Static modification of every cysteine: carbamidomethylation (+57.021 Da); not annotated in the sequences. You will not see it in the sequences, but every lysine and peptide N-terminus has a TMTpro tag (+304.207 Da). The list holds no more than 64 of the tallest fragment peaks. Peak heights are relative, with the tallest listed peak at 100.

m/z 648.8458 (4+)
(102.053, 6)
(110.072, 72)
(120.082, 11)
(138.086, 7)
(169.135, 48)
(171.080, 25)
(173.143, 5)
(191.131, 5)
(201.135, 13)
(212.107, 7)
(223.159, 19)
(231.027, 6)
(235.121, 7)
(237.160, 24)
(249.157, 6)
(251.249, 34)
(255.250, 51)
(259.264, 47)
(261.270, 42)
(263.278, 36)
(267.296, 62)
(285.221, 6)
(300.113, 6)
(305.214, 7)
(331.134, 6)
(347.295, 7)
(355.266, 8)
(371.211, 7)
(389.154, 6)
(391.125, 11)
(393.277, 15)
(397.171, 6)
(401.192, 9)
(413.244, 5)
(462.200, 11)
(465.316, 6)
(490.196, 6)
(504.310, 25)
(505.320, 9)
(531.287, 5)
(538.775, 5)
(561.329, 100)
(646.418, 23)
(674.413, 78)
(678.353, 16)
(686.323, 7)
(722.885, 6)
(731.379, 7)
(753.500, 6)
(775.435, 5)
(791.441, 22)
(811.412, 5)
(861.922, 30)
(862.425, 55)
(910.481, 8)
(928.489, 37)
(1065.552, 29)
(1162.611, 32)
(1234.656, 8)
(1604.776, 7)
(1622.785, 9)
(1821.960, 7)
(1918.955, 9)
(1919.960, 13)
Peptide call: AQGLPVTCEVAPHHLFLNRE
How sure: firm, 99%
PTMs: only the fixed ones; Chemical formula: C109[13C]7H183N31[15N]2O32S; Calculated monoisotopic mass: 2591.3603 Da; Share of listed intensity explained: 49%; Bonds covered: 11 of 19; Observed mass: 2591.354 Da; Peptide ends: one end was not made by the enzyme
Peaks accounted for:
110.072  imm H
120.082  imm F
305.214  intact tag
391.125  internal TCE
490.196  internal VTCE
504.310  b2
531.287  y4
561.329  b3
646.418  a4
674.413  b4
678.353  y5
731.379  y12 2+
791.441  y6
861.922  y14 2+
862.425  y14 2+ 13C
910.481  y7-H2O
928.489  y7
1065.552  y8
1162.611  y9
1604.776  y13-NH3
1918.955  y16
1919.960  y16 13C

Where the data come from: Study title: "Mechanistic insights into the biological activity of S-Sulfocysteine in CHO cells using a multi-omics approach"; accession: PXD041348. The specimen is from Cricetulus griseus. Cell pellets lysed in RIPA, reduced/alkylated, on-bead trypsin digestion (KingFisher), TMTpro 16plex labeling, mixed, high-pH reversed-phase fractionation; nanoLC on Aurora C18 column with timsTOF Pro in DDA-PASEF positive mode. Sample details: run type: fraction series; strain: CHO-K1 GS; material: cells; extract: tryptic peptides, high pH reversed-phase fraction; fraction: fraction 3. Peptides were generated by digestion with trypsin. Spectra were acquired on timsTOF Pro.